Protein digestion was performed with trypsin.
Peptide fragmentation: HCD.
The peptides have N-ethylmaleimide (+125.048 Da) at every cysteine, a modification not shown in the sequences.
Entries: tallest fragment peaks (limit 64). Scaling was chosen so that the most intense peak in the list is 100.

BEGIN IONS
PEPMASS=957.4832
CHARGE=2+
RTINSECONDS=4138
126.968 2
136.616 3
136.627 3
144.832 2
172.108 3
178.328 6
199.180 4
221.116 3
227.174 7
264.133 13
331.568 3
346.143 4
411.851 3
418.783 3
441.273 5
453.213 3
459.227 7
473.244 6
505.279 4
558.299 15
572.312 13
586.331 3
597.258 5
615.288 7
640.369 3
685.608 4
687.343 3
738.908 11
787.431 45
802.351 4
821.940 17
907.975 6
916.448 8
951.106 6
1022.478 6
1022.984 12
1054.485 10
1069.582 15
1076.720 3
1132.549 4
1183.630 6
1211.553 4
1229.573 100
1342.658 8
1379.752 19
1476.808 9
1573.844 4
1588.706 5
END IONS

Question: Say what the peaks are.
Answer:
| m/z | ion |
|---|---|
| 558.30 | y(5) |
| 687.34 | y(6) +E |
| 916.45 | y(8) +QT |
| 1229.57 | y(11) +PTD |
| 615.29 | y(11)^2+ |
| 1342.66 | y(12) +L |
| 227.17 | b(2) +LI |
| 441.27 | b(4) +VD |
| 572.31 | b(5) +M |
| 1211.55 | y(11)-H2O |
| 199.18 | a(2) |
| 346.14 | int. VDM |
| 459.23 | int. IVDM |

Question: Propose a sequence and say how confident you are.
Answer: LIVDMLPTDQTEPGQTR
Match confidence: high, 99%
Close rivals: none found

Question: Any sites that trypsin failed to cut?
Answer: The peptide contains none.

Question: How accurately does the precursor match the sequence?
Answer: The theoretical value, m/z 957.4855, yields a relative error of -2.4 ppm.

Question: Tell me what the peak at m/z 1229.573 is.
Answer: The signal at m/z 1229.573 is annotated y(11): the last 11 residues (PTDQTEPGQTR), charge 1+.

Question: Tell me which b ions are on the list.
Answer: b2, b4 and b5.